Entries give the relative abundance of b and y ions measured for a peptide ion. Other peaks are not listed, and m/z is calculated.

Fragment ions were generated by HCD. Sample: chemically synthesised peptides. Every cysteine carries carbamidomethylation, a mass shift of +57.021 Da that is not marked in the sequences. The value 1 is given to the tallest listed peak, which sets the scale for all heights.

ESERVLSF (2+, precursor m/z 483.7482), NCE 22
166.086 : 0.630 <y1>
217.082 : 0.030 <b2>
253.118 : 1.000 <y2>
357.693 : 0.020 <b6++>
366.202 : 0.060 <y3>
401.209 : 0.060 <b7++>
465.271 : 0.020 <y4>
502.226 : 0.020 <b4>
601.294 : 0.080 <b5>
621.372 : 0.040 <y5>
714.378 : 0.470 <b6>
750.414 : 0.080 <y6>
801.410 : 0.300 <b7>
837.446 : 0.040 <y7>

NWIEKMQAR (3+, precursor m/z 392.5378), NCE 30
175.119 : 0.190 <y1>
246.156 : 0.230 <y2>
253.131 : 0.030 <y4++>
301.130 : 0.070 <b2>
317.179 : 0.300 <y5++>
374.215 : 0.550 <y3>
381.700 : 0.200 <y6++>
438.242 : 0.340 <y7++>
505.255 : 1.000 <y4>
531.282 : 0.030 <y8++>
633.350 : 0.510 <y5>
762.393 : 0.470 <y6>
875.477 : 0.060 <y7>

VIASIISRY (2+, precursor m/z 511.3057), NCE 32
182.081 : 0.020 <y1>
213.160 : 0.240 <b2>
284.197 : 0.050 <b3>
338.182 : 0.010 <y2>
371.229 : 0.020 <b4>
425.214 : 0.070 <y3>
538.298 : 0.190 <y4>
651.382 : 0.100 <y5>
738.414 : 0.270 <y6>
809.452 : 1.000 <y7>
922.536 : 0.060 <y8>

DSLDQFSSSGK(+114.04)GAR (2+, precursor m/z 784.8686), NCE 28
175.119 : 0.060 <y1>
203.066 : 0.100 <b2>
246.156 : 0.020 <y2>
303.178 : 0.180 <y3>
316.150 : 0.100 <b3>
431.177 : 0.200 <b4>
505.754 : 0.020 <y9++>
545.315 : 0.040 <y4>
559.236 : 0.120 <b5>
569.784 : 0.050 <y10++>
602.337 : 0.160 <y5>
627.297 : 0.130 <y11++>
683.839 : 0.080 <y12++>
689.369 : 0.210 <y6>
706.304 : 0.100 <b6>
727.355 : 0.030 <y13++>
776.401 : 0.420 <y7>
793.336 : 0.030 <b7>
863.433 : 1.000 <y8>
1010.501 : 0.720 <y9>
1138.560 : 0.210 <y10>
1253.587 : 0.230 <y11>
1266.560 : 0.030 <b11>
1366.671 : 0.010 <y12>
1394.618 : 0.010 <b13>

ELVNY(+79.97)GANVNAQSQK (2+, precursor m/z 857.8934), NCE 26
147.113 : 0.150 <y1>
243.134 : 0.380 <b2>
342.202 : 0.050 <b3>
362.203 : 0.380 <y3>
456.245 : 0.060 <b4>
490.262 : 0.230 <y4>
561.299 : 0.240 <y5>
630.274 : 0.040 <y11++>
675.342 : 0.710 <y6>
687.296 : 0.890 <y12++>
699.275 : 0.200 <b5>
736.830 : 0.590 <y13++>
774.410 : 0.230 <y7>
888.453 : 0.450 <y8>
959.490 : 0.150 <y9>
1016.512 : 1.000 <y10>
1040.445 : 0.070 <b9>
1259.542 : 0.340 <y11>
1373.585 : 0.460 <y12>